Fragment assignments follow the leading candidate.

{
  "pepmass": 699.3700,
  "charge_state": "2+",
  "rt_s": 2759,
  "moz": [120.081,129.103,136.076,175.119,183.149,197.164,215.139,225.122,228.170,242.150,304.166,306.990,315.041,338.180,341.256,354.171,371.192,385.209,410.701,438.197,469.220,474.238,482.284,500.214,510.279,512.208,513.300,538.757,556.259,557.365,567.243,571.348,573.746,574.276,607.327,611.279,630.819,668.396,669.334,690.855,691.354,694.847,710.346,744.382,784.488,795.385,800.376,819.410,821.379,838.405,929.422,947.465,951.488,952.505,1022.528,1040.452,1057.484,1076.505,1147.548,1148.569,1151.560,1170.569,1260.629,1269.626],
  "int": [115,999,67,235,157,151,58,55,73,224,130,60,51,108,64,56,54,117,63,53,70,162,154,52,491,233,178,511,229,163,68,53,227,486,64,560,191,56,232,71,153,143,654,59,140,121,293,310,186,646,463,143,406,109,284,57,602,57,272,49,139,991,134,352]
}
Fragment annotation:
175.119	y1 +R
338.180	y2 +Y
469.220	y3 +M
556.259	y4 +S
669.334	y5 +L
800.376	y6 +M
929.422	y7 +E
1057.484	y8 +Q
1170.569	y9 +L
1269.626	y10 +V
228.170	b2 +KV
341.256	b3 +L
1040.452	y8-NH3
690.855	precursor-NH3^2
371.192	int(LQE)
136.076	imm Y
What it could be:
1) KVLQEMLSMYR (prob. 0.99)
Formula: C61H104N16O17S2; Monoisotopic mass: 1396.7207 Da; Precursor error: +3.4 ppm; Matched intensity: 28%; Cleavages seen: 10 of 10; Protein: ADP-ribosylation factor-binding protein GGA2 (GGA2, Q9UJY4); Taxon: Homo sapiens; Observed mass: 1396.725 Da; Order not fixed by the main ion series: none

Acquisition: Organism: Homo sapiens. Fragmentation type: HCD.